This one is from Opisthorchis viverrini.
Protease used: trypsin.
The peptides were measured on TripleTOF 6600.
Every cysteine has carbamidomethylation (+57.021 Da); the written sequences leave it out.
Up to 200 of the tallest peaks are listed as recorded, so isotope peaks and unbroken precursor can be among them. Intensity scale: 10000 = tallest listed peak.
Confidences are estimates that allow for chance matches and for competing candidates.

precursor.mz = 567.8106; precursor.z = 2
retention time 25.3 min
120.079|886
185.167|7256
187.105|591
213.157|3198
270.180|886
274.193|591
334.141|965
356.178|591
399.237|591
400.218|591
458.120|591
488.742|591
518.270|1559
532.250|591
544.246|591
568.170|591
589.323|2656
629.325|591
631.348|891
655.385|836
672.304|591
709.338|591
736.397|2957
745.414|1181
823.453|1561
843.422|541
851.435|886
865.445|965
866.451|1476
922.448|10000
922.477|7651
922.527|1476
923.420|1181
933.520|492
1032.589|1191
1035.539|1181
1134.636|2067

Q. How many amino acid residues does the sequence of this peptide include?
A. Residues: 10.

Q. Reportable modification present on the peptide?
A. No, none to report.

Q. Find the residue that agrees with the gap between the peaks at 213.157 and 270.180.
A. The gap comes to 57.023. The residue that fits is glycine (G), residue mass 57.021.

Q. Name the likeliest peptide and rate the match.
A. {"VIGEFVTDVR": "99%"}

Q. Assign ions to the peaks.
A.
y2: 274.193
y5: 589.323
y6: 736.397
y7: 865.445
y8: 922.477
y9: 1035.539
y9^2: 518.270
b2: 213.157
b3: 270.180
b4: 399.237
b8-H2O: 843.422
a2: 185.167
internal-GEF: 334.141
Imm-F: 120.079

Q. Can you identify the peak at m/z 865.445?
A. What appears at m/z 865.445 is y7, namely the last 7 residues (EFVTDVR), charge 1+.